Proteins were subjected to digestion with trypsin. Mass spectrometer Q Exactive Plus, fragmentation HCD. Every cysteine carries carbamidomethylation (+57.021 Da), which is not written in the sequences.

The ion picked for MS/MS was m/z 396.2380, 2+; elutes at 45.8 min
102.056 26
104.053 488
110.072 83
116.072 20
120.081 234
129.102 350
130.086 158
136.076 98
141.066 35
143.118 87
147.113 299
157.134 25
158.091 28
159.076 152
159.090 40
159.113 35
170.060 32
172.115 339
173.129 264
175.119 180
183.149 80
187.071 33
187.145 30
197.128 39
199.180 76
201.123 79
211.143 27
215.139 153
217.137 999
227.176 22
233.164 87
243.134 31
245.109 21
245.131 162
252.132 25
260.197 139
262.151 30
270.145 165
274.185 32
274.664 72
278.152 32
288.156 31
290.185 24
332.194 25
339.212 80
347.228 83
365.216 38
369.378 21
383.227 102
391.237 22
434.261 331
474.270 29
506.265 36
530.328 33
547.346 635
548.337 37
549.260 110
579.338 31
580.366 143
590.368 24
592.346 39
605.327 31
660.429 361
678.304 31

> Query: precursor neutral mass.
790.461 Da, which is the difference m/z − 1.00728 multiplied by 2.

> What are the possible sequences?
MLISSIK (almost certain, 99%)

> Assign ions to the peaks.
[(217.137, "a2+"), (547.346, "y5+"), (104.053, "Imm-M"), (660.429, "y6+"), (129.102, "y1-H2O+"), (434.261, "y4+"), (147.113, "y1+"), (173.129, "int. IS-CO"), (270.145, "int. ISS-H2O"), (245.131, "b2+"), (130.086, "y1-NH3+"), (260.197, "y2+"), (347.228, "y3+"), (201.123, "int. IS"), (199.180, "int. LI-CO"), (288.156, "int. ISS"), (227.176, "int. LI")]

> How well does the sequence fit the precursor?
m/z (calc) = 396.2384; error = -1.0 ppm.

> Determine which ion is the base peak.
mz=217.137; ion=a2+; description=the first 2 residues (ML), charge 1+, minus CO